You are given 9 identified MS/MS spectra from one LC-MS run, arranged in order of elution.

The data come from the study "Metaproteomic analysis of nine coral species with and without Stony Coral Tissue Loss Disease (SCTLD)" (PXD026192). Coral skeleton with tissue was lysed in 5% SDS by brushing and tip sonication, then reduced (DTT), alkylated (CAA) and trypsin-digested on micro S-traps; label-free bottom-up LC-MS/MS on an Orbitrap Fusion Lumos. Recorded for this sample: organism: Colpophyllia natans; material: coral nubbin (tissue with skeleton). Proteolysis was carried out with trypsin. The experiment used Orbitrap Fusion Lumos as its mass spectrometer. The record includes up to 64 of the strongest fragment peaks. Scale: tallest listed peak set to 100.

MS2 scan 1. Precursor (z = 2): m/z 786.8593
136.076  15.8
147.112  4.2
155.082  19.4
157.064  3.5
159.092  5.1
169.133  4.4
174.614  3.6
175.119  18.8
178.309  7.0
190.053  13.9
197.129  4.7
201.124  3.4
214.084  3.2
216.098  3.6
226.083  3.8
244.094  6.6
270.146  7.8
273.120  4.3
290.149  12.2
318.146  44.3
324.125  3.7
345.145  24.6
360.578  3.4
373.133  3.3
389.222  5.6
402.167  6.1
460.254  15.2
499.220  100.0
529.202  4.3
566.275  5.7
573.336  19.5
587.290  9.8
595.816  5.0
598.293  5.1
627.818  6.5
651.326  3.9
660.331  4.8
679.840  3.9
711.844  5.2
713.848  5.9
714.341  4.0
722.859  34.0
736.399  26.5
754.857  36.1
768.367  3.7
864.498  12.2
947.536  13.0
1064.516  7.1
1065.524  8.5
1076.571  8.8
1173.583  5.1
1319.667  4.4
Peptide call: (ac)-M(ox)ENEM(ox)KYLAVDR
Confidence: 99%
Other candidates: none
Ion assignments: 136.076 is imm. Y; 175.119 is y1; 190.053 is b1; 273.120 is y2-17; 290.149 is y2; 389.222 is y3; 460.254 is y4; 573.336 is y5; 595.816 is y10-64^2; 627.818 is y10^2; 736.399 is y6; 754.857 is precursor-64^2; 864.498 is y7; 947.536 is y8-64; 1076.571 is y9-64; 1319.667 is y11-64

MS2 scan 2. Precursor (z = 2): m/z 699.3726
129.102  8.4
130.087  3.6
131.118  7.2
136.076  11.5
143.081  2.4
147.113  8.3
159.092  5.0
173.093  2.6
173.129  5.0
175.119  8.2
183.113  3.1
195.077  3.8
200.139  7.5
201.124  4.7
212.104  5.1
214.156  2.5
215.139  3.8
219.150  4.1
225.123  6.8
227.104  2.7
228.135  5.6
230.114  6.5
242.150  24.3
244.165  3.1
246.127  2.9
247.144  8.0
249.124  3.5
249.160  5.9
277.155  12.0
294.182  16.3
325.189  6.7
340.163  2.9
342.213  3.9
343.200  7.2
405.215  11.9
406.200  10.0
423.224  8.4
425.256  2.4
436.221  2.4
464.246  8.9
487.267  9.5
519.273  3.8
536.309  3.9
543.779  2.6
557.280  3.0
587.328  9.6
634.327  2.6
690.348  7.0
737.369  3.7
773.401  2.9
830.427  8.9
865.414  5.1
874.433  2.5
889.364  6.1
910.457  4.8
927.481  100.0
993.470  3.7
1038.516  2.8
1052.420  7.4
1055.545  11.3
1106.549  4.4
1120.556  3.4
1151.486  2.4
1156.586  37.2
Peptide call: IQTQPGWANNLR
Confidence: 99%
Other candidates: none
Ion assignments: 159.092 is imm. W; 175.119 is y1; 200.139 is int. NL-28; 212.104 is int. QT-18; 214.156 is a2; 225.123 is b2-17; 228.135 is int. NL; 230.114 is int. QT; 242.150 is b2; 325.189 is b3-18; 343.200 is b3; 464.246 is y8^2; 587.328 is y5; 773.401 is y6; 830.427 is y7; 865.414 is b8-17; 910.457 is y8-17; 927.481 is y8; 1038.516 is y9-17; 1055.545 is y9; 1156.586 is y10

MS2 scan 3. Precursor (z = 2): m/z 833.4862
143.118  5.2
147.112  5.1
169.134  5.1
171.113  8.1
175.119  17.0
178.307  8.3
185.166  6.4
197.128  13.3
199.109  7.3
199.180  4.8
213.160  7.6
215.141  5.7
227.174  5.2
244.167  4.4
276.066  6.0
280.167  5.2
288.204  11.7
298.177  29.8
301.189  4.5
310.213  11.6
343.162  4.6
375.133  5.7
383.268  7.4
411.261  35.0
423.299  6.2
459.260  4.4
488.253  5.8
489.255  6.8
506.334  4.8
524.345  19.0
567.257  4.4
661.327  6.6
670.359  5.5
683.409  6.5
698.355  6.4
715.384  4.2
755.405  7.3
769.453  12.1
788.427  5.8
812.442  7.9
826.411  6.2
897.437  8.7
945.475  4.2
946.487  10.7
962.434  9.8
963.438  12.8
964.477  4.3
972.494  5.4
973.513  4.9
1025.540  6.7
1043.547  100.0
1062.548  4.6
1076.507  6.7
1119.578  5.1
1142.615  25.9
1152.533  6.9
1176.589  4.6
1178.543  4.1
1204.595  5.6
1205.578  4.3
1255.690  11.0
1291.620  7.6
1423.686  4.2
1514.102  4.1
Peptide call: TPVIIVPGTGGSQLQAK
Confidence: 99%
Other candidates: none
Ion assignments: 147.112 is y1; 169.134 is int. PV-28; 171.113 is a2; 185.166 is int. VI-28; 197.128 is int. PV; 199.109 is b2; 199.180 is int. II-28; 213.160 is int. VI; 227.174 is int. II; 280.167 is b3-18; 298.177 is b3; 310.213 is int. PVI; 383.268 is a4; 411.261 is b4; 423.299 is int. PVII; 506.334 is b5-18; 524.345 is b5; 788.427 is y8; 946.487 is y10; 1025.540 is y11-18; 1043.547 is y11; 1142.615 is y12; 1255.690 is y13

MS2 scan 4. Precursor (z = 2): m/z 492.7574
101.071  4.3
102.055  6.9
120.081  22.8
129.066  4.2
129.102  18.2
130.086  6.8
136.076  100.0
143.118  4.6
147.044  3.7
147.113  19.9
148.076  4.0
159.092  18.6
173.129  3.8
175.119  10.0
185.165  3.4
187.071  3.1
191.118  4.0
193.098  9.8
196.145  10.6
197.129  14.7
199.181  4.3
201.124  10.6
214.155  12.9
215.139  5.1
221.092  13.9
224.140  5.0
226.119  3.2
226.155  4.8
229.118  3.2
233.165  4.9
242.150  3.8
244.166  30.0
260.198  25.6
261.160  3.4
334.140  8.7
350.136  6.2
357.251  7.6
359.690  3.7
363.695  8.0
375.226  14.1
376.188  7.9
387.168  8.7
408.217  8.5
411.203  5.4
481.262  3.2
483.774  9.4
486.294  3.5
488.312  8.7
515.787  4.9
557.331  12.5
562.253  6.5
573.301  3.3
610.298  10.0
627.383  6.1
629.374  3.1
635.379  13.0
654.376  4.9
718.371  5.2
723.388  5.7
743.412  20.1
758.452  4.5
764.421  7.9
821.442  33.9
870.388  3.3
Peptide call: YGEFIDIK
Confidence: 99%
Other candidates: none
Ion assignments: 102.055 is imm. E; 120.081 is imm. F; 129.102 is y1-18; 130.086 is y1-17; 136.076 is imm. Y; 147.113 is y1; 187.071 is int. GE; 193.098 is a2; 201.124 is int. ID-28; 221.092 is b2; 229.118 is int. ID; 233.165 is int. FI-28; 260.198 is y2; 261.160 is int. FI; 334.140 is int. GEF; 350.136 is b3; 375.226 is y3; 376.188 is int. FID; 488.312 is y4; 635.379 is y5; 764.421 is y6; 821.442 is y7

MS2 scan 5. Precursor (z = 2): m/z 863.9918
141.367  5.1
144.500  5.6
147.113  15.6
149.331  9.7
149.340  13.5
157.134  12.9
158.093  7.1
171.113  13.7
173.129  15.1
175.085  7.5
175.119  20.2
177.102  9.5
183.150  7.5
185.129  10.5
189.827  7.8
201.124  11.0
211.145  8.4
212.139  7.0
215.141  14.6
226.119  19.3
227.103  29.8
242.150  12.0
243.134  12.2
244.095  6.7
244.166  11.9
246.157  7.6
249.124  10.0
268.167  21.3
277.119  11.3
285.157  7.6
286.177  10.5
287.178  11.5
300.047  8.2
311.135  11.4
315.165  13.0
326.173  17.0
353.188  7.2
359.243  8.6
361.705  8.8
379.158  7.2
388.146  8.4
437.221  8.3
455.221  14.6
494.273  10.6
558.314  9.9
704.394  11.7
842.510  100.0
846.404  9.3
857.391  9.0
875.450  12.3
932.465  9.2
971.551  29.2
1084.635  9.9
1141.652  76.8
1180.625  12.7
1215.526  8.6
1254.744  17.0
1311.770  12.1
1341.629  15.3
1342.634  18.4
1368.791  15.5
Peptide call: IGTSGGLGLEPGTVVITR
Confidence: 99%
Other candidates: none
Ion assignments: 158.093 is y1-17; 171.113 is b2; 175.119 is y1; 244.166 is a3; 285.157 is int. GGLG; 315.165 is int. SGGL; 455.221 is b6-18; 842.510 is y8; 971.551 is y9; 1084.635 is y10; 1141.652 is y11; 1254.744 is y12; 1311.770 is y13; 1368.791 is y14

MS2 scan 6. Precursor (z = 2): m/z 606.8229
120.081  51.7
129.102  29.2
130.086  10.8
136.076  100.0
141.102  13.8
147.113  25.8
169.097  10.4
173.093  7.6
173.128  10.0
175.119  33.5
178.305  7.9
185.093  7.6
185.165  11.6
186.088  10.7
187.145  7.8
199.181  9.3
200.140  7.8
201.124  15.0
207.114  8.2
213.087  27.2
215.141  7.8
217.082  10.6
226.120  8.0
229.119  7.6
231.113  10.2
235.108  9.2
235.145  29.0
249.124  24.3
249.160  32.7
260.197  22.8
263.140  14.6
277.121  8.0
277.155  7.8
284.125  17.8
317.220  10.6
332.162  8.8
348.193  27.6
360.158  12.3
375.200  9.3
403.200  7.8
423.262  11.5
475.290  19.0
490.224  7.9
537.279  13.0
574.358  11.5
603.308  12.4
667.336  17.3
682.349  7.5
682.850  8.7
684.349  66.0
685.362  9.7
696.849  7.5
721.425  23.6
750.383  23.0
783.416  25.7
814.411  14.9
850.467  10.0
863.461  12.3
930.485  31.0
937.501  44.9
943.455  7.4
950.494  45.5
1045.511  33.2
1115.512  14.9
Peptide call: VYSLFLDEAR
Confidence: 90%
Other candidates: none
Ion assignments: 120.081 is imm. F; 136.076 is imm. Y; 175.119 is y1; 235.145 is a2; 263.140 is b2; 332.162 is b3-18; 348.193 is int. SLF; 375.200 is y3; 490.224 is y4; 603.308 is y5; 750.383 is y6; 863.461 is y7; 950.494 is y8

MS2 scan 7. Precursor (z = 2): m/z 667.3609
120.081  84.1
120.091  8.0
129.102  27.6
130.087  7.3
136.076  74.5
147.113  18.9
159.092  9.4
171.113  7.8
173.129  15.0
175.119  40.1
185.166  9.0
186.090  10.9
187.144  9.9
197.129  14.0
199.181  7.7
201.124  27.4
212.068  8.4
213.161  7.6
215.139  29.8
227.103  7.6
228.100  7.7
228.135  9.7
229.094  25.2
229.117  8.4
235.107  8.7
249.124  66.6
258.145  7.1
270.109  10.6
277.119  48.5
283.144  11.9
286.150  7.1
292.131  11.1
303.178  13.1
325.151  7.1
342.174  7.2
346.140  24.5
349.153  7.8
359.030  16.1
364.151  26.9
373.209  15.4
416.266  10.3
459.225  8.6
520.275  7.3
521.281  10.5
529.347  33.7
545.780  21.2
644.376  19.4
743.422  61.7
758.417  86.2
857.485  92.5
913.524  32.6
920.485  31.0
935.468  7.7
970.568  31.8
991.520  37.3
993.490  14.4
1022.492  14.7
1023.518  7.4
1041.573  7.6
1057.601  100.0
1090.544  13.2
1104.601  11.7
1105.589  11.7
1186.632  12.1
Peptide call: FESLVNDLIQR
Confidence: 99%
Other candidates: none
Ion assignments: 120.081 is imm. F; 173.129 is int. SL-28; 175.119 is y1; 185.166 is int. LV-28; 201.124 is int. SL; 213.161 is int. LV; 229.117 is int. DL; 249.124 is a2; 277.119 is b2; 286.150 is y2-17; 303.178 is y2; 346.140 is b3-18; 364.151 is b3; 416.266 is y3; 459.225 is b4-18; 529.347 is y4; 644.376 is y5; 758.417 is y6; 857.485 is y7; 970.568 is y8; 1057.601 is y9

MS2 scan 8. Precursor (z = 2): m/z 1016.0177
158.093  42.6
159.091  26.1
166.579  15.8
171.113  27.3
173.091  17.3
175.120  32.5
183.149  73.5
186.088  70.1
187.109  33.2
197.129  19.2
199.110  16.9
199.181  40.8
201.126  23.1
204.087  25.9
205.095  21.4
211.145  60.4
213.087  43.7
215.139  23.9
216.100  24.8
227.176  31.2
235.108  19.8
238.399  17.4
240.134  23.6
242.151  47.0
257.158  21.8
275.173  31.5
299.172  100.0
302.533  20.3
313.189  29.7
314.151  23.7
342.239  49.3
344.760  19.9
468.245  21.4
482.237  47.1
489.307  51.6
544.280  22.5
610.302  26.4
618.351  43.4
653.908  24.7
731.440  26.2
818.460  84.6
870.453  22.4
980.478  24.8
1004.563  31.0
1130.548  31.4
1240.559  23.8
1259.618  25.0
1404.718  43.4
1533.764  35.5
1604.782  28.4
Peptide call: NALQSEGDDLAVSLETLQK
Confidence: 90%
Other candidates: none
Ion assignments: 158.093 is a2; 186.088 is b2; 275.173 is y2; 299.172 is b3; 313.189 is int. ALQ; 489.307 is y4; 618.351 is y5; 731.440 is y6; 818.460 is y7; 1604.782 is y15

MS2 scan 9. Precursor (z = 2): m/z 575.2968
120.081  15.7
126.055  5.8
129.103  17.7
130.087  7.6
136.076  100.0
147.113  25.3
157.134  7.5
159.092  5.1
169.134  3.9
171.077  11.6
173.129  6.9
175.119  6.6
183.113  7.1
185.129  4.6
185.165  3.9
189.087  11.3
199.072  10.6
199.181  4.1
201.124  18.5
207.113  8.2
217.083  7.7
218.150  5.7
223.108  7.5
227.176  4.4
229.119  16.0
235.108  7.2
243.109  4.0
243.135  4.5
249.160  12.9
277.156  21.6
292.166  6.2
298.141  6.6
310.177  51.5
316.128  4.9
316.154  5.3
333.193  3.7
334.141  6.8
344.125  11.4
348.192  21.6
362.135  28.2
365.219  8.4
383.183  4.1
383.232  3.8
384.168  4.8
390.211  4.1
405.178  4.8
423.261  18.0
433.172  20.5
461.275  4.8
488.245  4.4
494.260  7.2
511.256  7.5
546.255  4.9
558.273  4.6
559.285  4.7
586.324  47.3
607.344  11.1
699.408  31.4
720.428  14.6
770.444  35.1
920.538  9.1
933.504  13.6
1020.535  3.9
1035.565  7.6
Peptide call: ESYAIYIYK
Confidence: 99%
Other candidates: none
Ion assignments: 129.103 is y1-18; 130.087 is y1-17; 136.076 is imm. Y; 147.113 is y1; 157.134 is int. AI-28; 185.129 is int. AI; 189.087 is a2; 199.072 is b2-18; 207.113 is int. YA-28; 217.083 is b2; 235.108 is int. YA; 249.160 is int. IY-28; 277.156 is int. IY; 292.166 is y2-18; 310.177 is y2; 348.192 is int. YAI; 362.135 is b3-18; 423.261 is y3; 433.172 is b4-18; 461.275 is int. AIYI; 511.256 is int. YAIY; 546.255 is b5-18; 586.324 is y4; 699.408 is y5; 770.444 is y6; 933.504 is y7; 1020.535 is y8